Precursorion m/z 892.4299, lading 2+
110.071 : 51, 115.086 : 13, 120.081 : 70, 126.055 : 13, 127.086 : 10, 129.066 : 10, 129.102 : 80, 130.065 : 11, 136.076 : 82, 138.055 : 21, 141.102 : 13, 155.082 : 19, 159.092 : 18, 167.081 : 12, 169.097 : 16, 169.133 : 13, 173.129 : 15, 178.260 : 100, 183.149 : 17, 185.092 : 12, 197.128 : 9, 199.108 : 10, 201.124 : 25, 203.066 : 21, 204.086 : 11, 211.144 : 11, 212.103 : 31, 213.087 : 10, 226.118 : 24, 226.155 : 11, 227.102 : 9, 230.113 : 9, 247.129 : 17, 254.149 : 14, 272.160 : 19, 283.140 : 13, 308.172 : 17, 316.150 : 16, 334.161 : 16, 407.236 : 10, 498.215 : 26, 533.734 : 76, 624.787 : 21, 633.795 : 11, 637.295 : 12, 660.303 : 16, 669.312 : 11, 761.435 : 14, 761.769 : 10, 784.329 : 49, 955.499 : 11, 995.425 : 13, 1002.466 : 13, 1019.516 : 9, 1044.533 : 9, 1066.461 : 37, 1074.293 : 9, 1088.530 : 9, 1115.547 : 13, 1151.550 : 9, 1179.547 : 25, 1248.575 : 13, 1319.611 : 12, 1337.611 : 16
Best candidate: VAHVDDM(+15.99)PNALSALSDL
Match confidence: secure
Alternative assignments: none in contention
Modifications: oxidation on M7
Molecular formula: C75H122N20O28S
Monoisotopic mass: 1782.8458 Da
Precursor mass error: -0.3 ppm
Intensity explained: 41%
Protein match: Hemoglobin subunit alpha (HBA1, P69905)
Organism: Homo sapiens
Neutral mass: 1782.845 Da
Fragment annotation: Imm-H = 110.07, y2 = 247.13, internal-ALS-H2O = 254.15, internal-ALS = 272.16, internal-PNA = 283.14, b3 = 308.17, y3-H2O = 316.15, y3 = 334.16, b4 = 407.24, b9++ = 498.22, b10++ = 533.73, b12-H2O++ = 624.79, b12++ = 633.80, b6 = 637.30, b13-H2O++ = 660.30, b13++ = 669.31, b7 = 784.33, b9 = 995.43, b10-CH4SO = 1002.47, b10 = 1066.46, b11-CH4SO = 1115.55, a11 = 1151.55, b11 = 1179.55, b12-H2O = 1248.58, b13-H2O = 1319.61, b13 = 1337.61

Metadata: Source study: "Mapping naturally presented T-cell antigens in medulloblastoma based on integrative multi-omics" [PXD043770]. The sample was prepared from Homo sapiens. Immunopeptidomics atlas of medulloblastoma: HLA class I and class II peptides were immunoprecipitated from tumors of patients and sequenced by LC-MS/MS to find tumor-associated antigens, compared against a benign immunopeptidome database and integrated with transcriptomic and epigenetic data. Each tumor gives HLA class I and, for some, class II eluates, often with repeated injections. Sample conditions: material: brain tumor tissue; clinical group: medulloblastoma; extract: HLA class II immunoprecipitation (Tü39 and L243). The spectra come from peptides that were not subjected to protease digestion. The spectra come from Orbitrap Fusion Lumos, and fragmentation was by HCD.